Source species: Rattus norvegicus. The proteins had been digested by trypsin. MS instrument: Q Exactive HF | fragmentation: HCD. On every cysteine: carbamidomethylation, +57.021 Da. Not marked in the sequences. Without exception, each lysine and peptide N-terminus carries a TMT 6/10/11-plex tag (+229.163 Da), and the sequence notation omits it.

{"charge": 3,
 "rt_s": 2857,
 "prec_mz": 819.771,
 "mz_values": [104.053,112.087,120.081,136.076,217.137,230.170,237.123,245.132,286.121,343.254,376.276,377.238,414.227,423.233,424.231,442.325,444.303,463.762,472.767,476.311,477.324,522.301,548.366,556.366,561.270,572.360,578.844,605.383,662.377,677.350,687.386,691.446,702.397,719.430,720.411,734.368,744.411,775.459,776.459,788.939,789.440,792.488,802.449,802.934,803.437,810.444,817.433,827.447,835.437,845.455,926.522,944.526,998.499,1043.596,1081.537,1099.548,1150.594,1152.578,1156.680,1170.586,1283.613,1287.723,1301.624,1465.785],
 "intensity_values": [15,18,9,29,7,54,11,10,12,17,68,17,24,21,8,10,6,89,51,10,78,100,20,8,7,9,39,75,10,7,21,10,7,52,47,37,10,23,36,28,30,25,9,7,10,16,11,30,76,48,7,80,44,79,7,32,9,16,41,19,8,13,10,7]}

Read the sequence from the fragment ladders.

The 3+ precursor at m/z 819.771 corresponds to a neutral mass of 2456.291 Da.

Here is the y series, read from the C-terminus and starting from water plus a proton (19.018):
y1 376.276: +357.258 = K(+229.16)
y2 477.324: +101.048 = T
y3 548.366: +71.042 = A
y4 605.383: +57.017 = G
y5 720.411: +115.028 = D
y6 835.437: +115.026 = D
y7 998.499: +163.062 = Y
y8 1099.548: +101.049 = T
y9 1170.586: +71.038 = A
y10 1301.624: +131.038 = M
Gap between the last y ion and the whole peptide (MH+): 1155.67 = a gap, not read here

b ladder as read from the N-terminus, with a proton (1.007) as the base:
b2 444.303: +443.296 = a gap that may be L/I + T, after taking off the terminal +229.16 (this step gives no order)
b3 572.360: +128.057 = Q
b4 687.386: +115.026 = D
b5 744.411: +57.025 = G
b6 845.455: +101.044 = T
b7 944.526: +99.071 = V
b8 1043.596: +99.070 = V
b9 1156.680: +113.084 = L/I
b10 1287.723: +131.043 = M

Sequence with mass gaps: (443.296 Da)QDGTVVLMATYDDGATK. L is written for L/I.

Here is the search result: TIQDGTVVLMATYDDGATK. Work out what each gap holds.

443.296: (+229.16)-TI, 443.295 by calculation
Peptide mass: 2456.287 Da (calculated).

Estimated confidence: secure
Identified fragments: 944.526: b7, 1043.596: b8, 477.324: y2, 835.437: y6, 605.383: y4, 376.276: y1, 230.170: whole tag, 845.455: b6, 720.411: y5, 998.499: y7, 1156.680: b9, 1099.548: y8, 827.447: b6-H2O, 136.076: immonium Y, 687.386: b4, 548.366: y3, 1170.586: y9, 1152.578: y9-H2O, 104.053: immonium M, 1287.723: b10, 817.433: y6-H2O, 245.132: internal LM, 744.411: b5, 1301.624: y10, 572.360: b3, 1283.613: y10-H2O, 926.522: b7-H2O, 217.137: internal LM-CO, 702.397: y5-H2O, 1081.537: y8-H2O, 444.303: b2